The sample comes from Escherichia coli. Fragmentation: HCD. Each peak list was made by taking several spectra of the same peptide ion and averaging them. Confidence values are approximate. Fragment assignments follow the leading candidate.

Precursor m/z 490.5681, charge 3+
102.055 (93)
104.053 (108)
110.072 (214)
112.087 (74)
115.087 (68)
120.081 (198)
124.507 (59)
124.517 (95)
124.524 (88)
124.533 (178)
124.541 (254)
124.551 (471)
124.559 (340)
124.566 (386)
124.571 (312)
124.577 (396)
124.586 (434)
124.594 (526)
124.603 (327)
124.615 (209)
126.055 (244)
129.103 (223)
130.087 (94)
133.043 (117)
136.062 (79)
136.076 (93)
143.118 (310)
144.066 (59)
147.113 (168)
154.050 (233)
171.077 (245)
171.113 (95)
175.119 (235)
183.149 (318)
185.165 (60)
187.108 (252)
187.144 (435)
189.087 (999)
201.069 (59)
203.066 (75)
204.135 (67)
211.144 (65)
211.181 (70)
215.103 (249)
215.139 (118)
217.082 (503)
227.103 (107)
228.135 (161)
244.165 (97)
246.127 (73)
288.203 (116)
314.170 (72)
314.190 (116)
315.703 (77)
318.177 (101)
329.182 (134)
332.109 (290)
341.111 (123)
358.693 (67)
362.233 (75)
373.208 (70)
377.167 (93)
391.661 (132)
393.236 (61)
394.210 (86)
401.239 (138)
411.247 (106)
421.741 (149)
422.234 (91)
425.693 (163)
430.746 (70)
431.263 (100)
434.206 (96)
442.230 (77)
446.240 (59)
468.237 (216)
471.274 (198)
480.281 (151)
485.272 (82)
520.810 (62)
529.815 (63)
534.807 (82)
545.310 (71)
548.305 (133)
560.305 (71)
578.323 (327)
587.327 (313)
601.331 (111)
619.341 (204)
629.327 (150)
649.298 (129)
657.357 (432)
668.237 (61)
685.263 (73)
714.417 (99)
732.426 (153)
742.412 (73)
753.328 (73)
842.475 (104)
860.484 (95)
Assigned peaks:
102.055,immonium E
110.072,immonium H
112.087,immonium R-NH3
175.119,y1+
189.087,a2+
217.082,b2+
332.109,b3+
Shortlist:
  SEDVVQLAHH(ph)VR (90%)
Modifications: phosphorylation on H10
Molecular formula: C59H97N20O22P
Calculated monoisotopic mass: 1468.6824 Da
Protein match: UDP-N-acetylenolpyruvoylglucosamine reductase (murB, P08373)
Taxon: Escherichia coli
Order taken from the database: S1-E2, V4-V11